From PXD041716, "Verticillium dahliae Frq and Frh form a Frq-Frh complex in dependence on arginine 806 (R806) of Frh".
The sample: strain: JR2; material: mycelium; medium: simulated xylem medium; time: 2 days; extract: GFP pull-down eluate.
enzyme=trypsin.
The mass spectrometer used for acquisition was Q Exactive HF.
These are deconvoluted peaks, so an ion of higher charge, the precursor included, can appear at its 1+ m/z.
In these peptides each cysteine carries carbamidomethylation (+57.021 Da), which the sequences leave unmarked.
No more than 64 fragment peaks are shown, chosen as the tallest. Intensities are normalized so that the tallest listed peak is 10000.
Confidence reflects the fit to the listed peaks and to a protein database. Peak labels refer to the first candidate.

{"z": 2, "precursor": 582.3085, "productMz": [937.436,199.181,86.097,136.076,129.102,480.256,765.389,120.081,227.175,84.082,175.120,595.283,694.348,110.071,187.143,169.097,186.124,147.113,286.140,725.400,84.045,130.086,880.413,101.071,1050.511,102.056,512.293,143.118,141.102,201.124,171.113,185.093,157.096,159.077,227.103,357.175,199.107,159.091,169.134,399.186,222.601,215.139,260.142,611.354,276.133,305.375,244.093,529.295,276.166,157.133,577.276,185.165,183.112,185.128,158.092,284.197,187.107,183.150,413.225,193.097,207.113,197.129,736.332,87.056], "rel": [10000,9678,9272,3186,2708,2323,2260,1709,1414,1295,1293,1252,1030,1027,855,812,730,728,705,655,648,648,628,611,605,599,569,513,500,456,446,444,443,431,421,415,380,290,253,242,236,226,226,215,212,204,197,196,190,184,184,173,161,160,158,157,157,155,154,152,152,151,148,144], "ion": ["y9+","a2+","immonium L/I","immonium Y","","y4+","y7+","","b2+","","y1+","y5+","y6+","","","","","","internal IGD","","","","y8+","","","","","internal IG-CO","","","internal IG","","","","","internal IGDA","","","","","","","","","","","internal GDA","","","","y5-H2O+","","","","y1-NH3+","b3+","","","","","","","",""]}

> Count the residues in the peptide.
Residue count: 11.

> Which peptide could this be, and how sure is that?
LIGDAVDYAAR
Certainty: confident, 99%

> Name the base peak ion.
m/z 937.436 is assigned as y9+, that is, the last 9 residues (GDAVDYAAR), charge 1+.

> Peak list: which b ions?
b2 and b3.

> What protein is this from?
Ran guanine nucleotide release factor (BJF96_g9036, A0A2J8CSL4), residues 170 to 180.